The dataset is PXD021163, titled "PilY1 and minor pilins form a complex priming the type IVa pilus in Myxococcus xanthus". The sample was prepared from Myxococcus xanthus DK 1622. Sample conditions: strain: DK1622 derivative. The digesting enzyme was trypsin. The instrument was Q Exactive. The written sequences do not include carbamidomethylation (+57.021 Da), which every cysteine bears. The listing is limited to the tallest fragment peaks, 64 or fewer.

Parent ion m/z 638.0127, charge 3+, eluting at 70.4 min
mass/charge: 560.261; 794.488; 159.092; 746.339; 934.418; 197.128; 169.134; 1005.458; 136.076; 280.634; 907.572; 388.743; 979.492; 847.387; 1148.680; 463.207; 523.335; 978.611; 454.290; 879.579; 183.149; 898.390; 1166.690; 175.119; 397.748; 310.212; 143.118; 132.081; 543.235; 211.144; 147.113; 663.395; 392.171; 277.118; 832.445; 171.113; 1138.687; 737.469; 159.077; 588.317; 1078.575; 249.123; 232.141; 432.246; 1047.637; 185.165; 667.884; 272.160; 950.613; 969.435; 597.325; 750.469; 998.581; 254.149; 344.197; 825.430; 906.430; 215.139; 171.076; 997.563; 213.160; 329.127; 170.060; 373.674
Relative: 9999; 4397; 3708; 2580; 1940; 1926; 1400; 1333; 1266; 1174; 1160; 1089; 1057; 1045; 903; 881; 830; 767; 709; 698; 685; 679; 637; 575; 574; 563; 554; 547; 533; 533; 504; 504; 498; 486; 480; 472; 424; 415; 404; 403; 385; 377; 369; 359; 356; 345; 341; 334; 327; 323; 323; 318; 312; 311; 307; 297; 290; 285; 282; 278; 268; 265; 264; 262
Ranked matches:
  GRPVILTGIASTWPACGR: secure, 99%
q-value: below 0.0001 | Protein: JmjC domain protein (MXAN_4409, Q1D443) | Measured neutral mass: 1911.016 Da | Order not shown by the fragments: G1-I5, L6-T7
Ion assignments: internal GI-CO (143.118) | internal TG (159.077) | W immonium (159.092) | internal PV-CO (169.134) | internal GI (171.113) | y1 (175.119) | internal VI-CO (185.165) | internal PV (197.128) | internal VI (213.160) | internal LT (215.139) | y2 (232.141) | internal LTG-H2O (254.149) | internal LTG (272.160) | y5^2 (280.634) | internal PVI (310.212) | internal PAC (329.127) | y6^2 (373.674) | b8-H2O^2 (388.743) | y3 (392.171) | b8^2 (397.748) | b9^2 (454.290) | y4 (463.207) | b5 (523.335) | y5-NH3 (543.235) | y5 (560.261) | b13-H2O^2 (667.884) | b7 (737.469) | y6 (746.339) | b8 (794.488) | y7 (847.387) | a9 (879.579) | b9 (907.572) | y8 (934.418) | a10 (950.613) | b10 (978.611) | y9 (1005.458) | b11-H2O (1047.637) | a12 (1138.687) | b12-H2O (1148.680) | b12 (1166.690)